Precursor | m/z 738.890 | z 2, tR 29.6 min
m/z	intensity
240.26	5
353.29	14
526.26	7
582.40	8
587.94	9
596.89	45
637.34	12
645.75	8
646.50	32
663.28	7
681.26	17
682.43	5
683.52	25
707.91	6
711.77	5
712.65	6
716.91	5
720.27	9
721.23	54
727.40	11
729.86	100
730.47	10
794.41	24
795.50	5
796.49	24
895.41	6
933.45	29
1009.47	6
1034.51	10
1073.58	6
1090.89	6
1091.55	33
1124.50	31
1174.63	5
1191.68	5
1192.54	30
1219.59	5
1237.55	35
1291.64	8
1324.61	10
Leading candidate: GQVTGTHLTNDISK[+6.0201]
Confidence in the match: secure, 99%
Other contenders: none
Modified residues: a heavy SILAC label on K14
Theoretical neutral mass: 1475.7675 Da
Intensity explained: 82%
Cleavages seen: 12 of 13
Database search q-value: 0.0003
Measured neutral mass: 1475.765 Da
Residues the ladder does not order: G1-Q2
Identified fragments: 240.26 -> y2; 353.29 -> y3; 526.26 -> b6-H2O; 582.40 -> y5; 587.94 -> y11-H2O^2; 596.89 -> y11^2; 637.34 -> y12-H2O^2; 646.50 -> y12^2; 663.28 -> b7-H2O; 681.26 -> b7; 682.43 -> b7 13C; 683.52 -> y6; 729.86 -> p-H2O^2; 794.41 -> b8; 795.50 -> b8 13C; 796.49 -> y7; 895.41 -> b9; 933.45 -> y8; 1009.47 -> b10; 1034.51 -> y9; 1073.58 -> y10-H2O; 1091.55 -> y10; 1124.50 -> b11; 1174.63 -> y11-H2O; 1192.54 -> y11; 1219.59 -> b12-H2O; 1237.55 -> b12; 1291.64 -> y12; 1324.61 -> b13

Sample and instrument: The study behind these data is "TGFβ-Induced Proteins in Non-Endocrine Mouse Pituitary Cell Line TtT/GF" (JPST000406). Biological source: Mus musculus. Conditions of this sample: strain: TtT/GF; material: cultured cells; silac mix: vehicle (light) and TGFβ (heavy); fraction: fraction 16. Proteins were subjected to digestion with trypsin. The data come from LTQ Orbitrap. Low-resolution MS/MS; allow 0.5 m/z on fragment masses.